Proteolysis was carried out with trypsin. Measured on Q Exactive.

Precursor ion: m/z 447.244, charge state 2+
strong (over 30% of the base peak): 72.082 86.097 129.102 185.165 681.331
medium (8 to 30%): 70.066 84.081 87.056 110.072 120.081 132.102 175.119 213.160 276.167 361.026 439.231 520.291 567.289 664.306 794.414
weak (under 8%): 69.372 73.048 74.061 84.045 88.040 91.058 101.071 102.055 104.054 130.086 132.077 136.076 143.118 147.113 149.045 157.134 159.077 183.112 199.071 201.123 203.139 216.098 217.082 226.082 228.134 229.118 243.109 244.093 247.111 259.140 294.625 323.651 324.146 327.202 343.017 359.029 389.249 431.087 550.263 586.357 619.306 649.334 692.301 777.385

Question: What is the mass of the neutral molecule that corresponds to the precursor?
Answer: 892.473 Da, the result of (m/z minus 1.00728) times 2.

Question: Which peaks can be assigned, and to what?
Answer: Imm-V (72.082); Imm-T (74.061); Imm-Q-17 (84.045); Imm-L/I (86.097); Imm-N (87.056); Imm-Q (101.071); Imm-Y (136.076); y1 (175.119); a2 (185.165); b2 (213.160); LN internal (228.134); NQ internal (243.109); y2-17 (259.140); y2 (276.167); b3 (327.202); y3 (439.231); y4-17 (550.263); y4 (567.289); y5-17 (664.306); y5 (681.331); y6-17 (777.385); y6 (794.414)

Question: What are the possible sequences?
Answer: VLNQYTR (high)

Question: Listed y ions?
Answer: y1, y2, y3, y4, y5 and y6.

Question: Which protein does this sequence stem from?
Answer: Protein translocase subunit SecY (prlA, A0A9W6GWT5, Methylocystis echinoides), residues 119 to 125; the same sequence is also encoded elsewhere (other genes: 1).